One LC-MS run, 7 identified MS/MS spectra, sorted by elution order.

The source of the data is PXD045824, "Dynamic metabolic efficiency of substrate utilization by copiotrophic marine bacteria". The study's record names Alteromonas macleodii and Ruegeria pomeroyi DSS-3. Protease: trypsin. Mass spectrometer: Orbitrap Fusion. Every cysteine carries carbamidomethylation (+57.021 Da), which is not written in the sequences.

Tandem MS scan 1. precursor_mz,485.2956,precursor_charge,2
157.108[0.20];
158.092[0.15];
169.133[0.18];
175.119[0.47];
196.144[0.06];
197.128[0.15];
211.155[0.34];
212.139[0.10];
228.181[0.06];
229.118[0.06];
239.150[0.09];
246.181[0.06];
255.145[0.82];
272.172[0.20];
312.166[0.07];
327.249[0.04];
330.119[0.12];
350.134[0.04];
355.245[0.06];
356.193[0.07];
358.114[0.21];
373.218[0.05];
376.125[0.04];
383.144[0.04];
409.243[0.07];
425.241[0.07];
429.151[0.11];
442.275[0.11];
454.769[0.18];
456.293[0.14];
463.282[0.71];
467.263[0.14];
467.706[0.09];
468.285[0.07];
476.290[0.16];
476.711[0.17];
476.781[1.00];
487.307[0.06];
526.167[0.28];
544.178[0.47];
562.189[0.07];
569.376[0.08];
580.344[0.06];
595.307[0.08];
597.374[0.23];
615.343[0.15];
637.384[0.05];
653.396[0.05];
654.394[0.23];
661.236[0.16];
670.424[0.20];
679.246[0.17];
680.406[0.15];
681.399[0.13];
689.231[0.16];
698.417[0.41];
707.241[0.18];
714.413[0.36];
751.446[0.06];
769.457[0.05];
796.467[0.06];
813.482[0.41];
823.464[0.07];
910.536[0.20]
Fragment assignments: 175.119 is y1 +R, 272.172 is y2 +P, 373.218 is y3 +T, 615.343 is y5 +EL, 714.413 is y6 +V, 813.482 is y7 +V, 355.245 is b3 +RVV, 597.374 is b5 +EL, 698.417 is b6 +T, 157.108 is y1-H2O, 158.092 is y1-NH3, 255.145 is y2-NH3, 356.193 is y3-NH3, 239.150 is b2-NH3, 467.263 is b4-NH3, 580.344 is b5-NH3, 680.406 is b6-H2O, 228.181 is a2, 327.249 is a3, 569.376 is a5, 670.424 is a6, 476.290 is precursor-H2O^2, 476.781 is precursor-NH3^2, 229.118 is int. VE
Matches:
- RVVELTPR	secure, 99%

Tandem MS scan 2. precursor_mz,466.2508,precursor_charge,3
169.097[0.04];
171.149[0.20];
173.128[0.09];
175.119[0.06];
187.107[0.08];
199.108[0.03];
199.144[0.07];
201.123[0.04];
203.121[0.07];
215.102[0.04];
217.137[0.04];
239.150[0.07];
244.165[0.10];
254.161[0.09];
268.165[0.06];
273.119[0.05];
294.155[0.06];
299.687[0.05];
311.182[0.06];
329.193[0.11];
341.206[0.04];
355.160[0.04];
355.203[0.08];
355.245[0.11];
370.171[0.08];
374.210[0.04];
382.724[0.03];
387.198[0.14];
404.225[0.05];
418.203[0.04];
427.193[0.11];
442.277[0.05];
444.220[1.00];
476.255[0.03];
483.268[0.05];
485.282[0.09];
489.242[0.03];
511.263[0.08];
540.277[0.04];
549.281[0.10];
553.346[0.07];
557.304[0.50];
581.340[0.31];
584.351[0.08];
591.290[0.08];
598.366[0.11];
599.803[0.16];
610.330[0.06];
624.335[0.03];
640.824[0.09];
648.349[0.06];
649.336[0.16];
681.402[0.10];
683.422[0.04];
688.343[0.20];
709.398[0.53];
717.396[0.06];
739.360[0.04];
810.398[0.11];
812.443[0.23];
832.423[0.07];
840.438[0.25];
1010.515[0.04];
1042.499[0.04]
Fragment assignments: 387.198 is y3 +PRD, 444.220 is y4 +G, 557.304 is y5 +I, 688.343 is y6 +M, 1042.499 is y9 +PEQ, 599.803 is y10^2 +R, 649.336 is y11^2 +V, 199.144 is b2 +VV, 355.245 is b3 +R, 581.340 is b5 +PE, 709.398 is b6 +Q, 355.203 is b6^2, 840.438 is b7 +M, 273.119 is y2-NH3, 370.171 is y3-NH3, 427.193 is y4-NH3, 540.277 is y5-NH3, 591.290 is y10-NH3^2, 640.824 is y11-NH3^2, 171.149 is a2, 553.346 is a5, 681.402 is a6, 812.443 is a7, 254.161 is int. RP, 268.165 is int. IGP, 311.182 is int. GPR, 355.160 is int. PEQ, 511.263 is int. RPEQ
Matches:
- VVRPEQMIGPRD	secure, 99%
Probable second peptide in the scan: GTMVSIADGKEYK, charge 3, m/z 466.90; its peaks: 624.335 is y5, 739.360 is y6, 810.398 is y7, 1010.515 is y9

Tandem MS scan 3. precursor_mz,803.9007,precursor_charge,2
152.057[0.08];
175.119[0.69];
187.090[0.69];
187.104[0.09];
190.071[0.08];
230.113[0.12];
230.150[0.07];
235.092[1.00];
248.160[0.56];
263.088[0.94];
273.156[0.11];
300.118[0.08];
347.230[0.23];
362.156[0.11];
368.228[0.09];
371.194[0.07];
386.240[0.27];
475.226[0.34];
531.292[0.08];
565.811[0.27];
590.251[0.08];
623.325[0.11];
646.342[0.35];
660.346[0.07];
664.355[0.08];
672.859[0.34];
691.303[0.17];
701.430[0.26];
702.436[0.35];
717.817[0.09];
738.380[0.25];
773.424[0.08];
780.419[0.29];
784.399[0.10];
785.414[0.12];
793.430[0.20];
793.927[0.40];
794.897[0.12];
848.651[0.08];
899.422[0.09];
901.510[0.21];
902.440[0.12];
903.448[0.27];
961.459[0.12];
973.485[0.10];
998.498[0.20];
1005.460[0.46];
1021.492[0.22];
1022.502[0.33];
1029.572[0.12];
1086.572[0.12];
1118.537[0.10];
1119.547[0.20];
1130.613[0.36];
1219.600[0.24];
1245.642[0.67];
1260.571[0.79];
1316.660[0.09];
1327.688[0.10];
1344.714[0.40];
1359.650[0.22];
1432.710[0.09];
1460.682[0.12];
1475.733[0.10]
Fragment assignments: 248.160 is y2 +TK, 347.230 is y3 +V, 646.342 is y6 +PSD, 901.510 is y8 +VR, 1029.572 is y9 +Q, 1130.613 is y10 +T, 565.811 is y10^2, 1245.642 is y11 +D, 623.325 is y11^2, 1344.714 is y12 +V, 672.859 is y12^2, 738.380 is y13^2 +M, 263.088 is b2 +MM, 362.156 is b3 +V, 961.459 is b8, 1260.571 is b11 +PSD, 1359.650 is b12 +V, 1460.682 is b13 +T, 230.150 is y2-H2O, 785.414 is y7-NH3, 1327.688 is y12-NH3, 235.092 is a2, 794.897 is precursor-H2O^2, 230.113 is int. TQ, 300.118 is int. PSD
Matches:
- MMVDTQVRPSDVTK	secure, 99%

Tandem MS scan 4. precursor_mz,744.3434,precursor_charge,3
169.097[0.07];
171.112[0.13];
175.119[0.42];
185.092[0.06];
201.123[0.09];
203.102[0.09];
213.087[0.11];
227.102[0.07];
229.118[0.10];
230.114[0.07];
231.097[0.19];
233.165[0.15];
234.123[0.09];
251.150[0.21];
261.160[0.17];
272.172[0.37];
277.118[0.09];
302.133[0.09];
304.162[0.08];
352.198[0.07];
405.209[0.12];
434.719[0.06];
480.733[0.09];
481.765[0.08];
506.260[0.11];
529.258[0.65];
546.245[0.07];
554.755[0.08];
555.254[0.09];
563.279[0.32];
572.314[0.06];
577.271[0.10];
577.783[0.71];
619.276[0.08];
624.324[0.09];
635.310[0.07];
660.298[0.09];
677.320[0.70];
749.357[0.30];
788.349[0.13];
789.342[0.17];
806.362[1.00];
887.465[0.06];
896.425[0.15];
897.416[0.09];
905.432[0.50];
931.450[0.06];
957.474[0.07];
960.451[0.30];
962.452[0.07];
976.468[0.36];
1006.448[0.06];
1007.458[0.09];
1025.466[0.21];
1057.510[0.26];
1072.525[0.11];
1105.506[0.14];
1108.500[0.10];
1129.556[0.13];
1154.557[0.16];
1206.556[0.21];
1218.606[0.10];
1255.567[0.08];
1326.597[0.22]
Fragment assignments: 175.119 is y1 +R, 304.162 is y2 +E, 405.209 is y3 +T, 506.260 is y4 +T, 563.279 is y5 +G, 677.320 is y6 +N, 806.362 is y7 +E, 905.432 is y8 +V, 976.468 is y9 +A, 1105.506 is y10 +E, 1206.556 is y11 +T, 251.150 is b2 +LH, 352.198 is b3 +T, 635.310 is b6 +GPE, 749.357 is b7 +N, 896.425 is b8 +F, 1025.466 is b9 +E, 1255.567 is b11 +TE, 1326.597 is b12 +A, 546.245 is y5-NH3, 660.298 is y6-NH3, 788.349 is y7-H2O, 789.342 is y7-NH3, 1007.458 is b9-H2O, 1108.500 is b10-H2O, 554.755 is b10-H2O^2, 555.254 is b10-NH3^2, 619.276 is b11-H2O^2, 171.112 is int. AV, 185.092 is int. TT-H2O, 201.123 is int. VE-CO, 203.102 is int. TT, 213.087 is int. ET-H2O, 227.102 is int. PE, 229.118 is int. VE, 231.097 is int. ET, 277.118 is int. FE, 302.133 is int. TEA
Matches:
- LHTGPENFETEAVENGTTER	secure, 99%

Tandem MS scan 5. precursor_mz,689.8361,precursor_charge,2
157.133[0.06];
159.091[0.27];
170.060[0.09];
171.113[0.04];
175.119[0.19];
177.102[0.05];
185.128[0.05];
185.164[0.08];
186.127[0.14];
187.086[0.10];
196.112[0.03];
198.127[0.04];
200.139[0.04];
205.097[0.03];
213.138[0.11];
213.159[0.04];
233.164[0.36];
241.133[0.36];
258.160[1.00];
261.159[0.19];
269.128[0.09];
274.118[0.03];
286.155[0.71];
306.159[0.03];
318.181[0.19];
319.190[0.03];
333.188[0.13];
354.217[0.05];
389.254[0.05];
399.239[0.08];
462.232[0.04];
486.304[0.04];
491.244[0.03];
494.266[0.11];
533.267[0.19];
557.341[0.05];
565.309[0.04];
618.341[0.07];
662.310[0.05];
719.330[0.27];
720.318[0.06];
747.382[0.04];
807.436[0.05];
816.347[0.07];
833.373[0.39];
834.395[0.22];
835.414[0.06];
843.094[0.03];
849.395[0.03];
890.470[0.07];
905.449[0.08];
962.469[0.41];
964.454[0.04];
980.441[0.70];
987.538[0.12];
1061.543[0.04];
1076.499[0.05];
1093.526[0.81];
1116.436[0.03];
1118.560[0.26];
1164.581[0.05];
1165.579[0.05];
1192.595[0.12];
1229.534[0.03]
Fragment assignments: 175.119 is y1 +R, 333.188 is y3 +AS, 462.232 is y4 +E, 533.267 is y5 +A, 662.310 is y6 +E, 719.330 is y7 +G, 833.373 is y8 +N, 980.441 is y9 +F, 1093.526 is y10 +I, 1192.595 is y11 +V, 286.155 is b2 +WV, 399.239 is b3 +I, 816.347 is y8-NH3, 1076.499 is y10-NH3, 258.160 is a2, 185.164 is int. VI-CO, 213.159 is int. VI, 159.091 is Imm-W
Matches:
- WVIFNGEAEASR	probable, 90%
Probable second peptide in the scan: FLGVGASEAQIMR, charge 2, m/z 689.86; its peaks: 261.159 is b2, 306.159 is y2, 318.181 is b3, 618.341 is y5, 747.382 is y6, 905.449 is y8, 962.469 is y9, 1061.543 is y10, 1118.560 is y11

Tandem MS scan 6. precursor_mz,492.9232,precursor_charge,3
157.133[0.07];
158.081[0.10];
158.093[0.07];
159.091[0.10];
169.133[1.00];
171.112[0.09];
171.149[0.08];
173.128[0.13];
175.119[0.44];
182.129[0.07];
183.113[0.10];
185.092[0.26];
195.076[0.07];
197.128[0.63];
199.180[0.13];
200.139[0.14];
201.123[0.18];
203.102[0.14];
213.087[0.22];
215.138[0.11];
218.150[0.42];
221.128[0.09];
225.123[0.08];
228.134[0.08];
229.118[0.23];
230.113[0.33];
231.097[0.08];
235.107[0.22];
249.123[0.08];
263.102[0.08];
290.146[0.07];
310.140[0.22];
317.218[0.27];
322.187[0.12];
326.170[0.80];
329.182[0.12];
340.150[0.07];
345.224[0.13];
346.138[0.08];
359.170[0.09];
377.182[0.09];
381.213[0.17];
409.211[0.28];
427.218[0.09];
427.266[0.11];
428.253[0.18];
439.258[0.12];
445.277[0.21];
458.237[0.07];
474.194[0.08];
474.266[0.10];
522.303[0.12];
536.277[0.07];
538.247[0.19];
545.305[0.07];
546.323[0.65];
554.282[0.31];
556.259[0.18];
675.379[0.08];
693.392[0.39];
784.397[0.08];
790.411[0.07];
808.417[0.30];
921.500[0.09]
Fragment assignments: 218.150 is y2 +AK, 317.218 is y3 +V, 445.277 is y4 +Q, 546.323 is y5 +T, 693.392 is y6 +F, 808.417 is y7 +D, 921.500 is y8 +L, 231.097 is b2 +ET, 427.218 is b4 +PV, 556.259 is b5 +E, 200.139 is y2-H2O, 201.123 is y2-NH3, 427.266 is y4-H2O, 428.253 is y4-NH3, 675.379 is y6-H2O, 790.411 is y7-H2O, 213.087 is b2-H2O, 310.140 is b3-H2O, 409.211 is b4-H2O, 538.247 is b5-H2O, 203.102 is a2, 326.170 is int. PVE, 329.182 is int. TQV, 359.170 is int. FTQ-H2O, 377.182 is int. FTQ, 554.282 is int. PVELD
Matches:
- ETPVELDFTQVAK	secure, 99%

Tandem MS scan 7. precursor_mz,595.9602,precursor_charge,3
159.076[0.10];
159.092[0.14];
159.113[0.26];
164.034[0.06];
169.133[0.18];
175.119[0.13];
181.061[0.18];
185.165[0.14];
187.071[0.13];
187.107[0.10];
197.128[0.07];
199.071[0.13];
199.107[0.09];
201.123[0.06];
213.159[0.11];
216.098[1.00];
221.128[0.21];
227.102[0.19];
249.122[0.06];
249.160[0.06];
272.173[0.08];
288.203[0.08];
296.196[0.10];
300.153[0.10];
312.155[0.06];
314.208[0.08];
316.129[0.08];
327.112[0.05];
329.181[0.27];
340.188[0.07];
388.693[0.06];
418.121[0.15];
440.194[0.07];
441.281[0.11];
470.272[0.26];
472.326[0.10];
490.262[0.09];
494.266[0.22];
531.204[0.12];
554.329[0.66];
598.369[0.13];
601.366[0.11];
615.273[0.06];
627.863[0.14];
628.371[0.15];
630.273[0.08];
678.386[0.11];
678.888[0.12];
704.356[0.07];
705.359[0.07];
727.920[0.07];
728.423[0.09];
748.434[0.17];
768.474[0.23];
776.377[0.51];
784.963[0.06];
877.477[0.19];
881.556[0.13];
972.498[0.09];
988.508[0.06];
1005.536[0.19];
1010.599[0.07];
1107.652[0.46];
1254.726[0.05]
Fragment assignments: 776.377 is y6, 388.693 is y6^2, 972.498 is y8 +PV, 187.071 is b2 +DA, 300.153 is b3 +L, 615.273 is b5 +WE, 159.076 is a2, 159.092 is Imm-W
Matches:
- DALWEAQPVPCCIVK	probable, 90%
Probable second peptide in the scan: SQLVTFPELGLKPTPR, charge 3, m/z 595.01; its peaks: 175.119 is y1, 216.098 is b2, 272.173 is y2, 329.181 is b3, 470.272 is y4, 598.369 is y5, 768.474 is y7, 881.556 is y8, 1010.599 is y9, 1107.652 is y10, 1254.726 is y11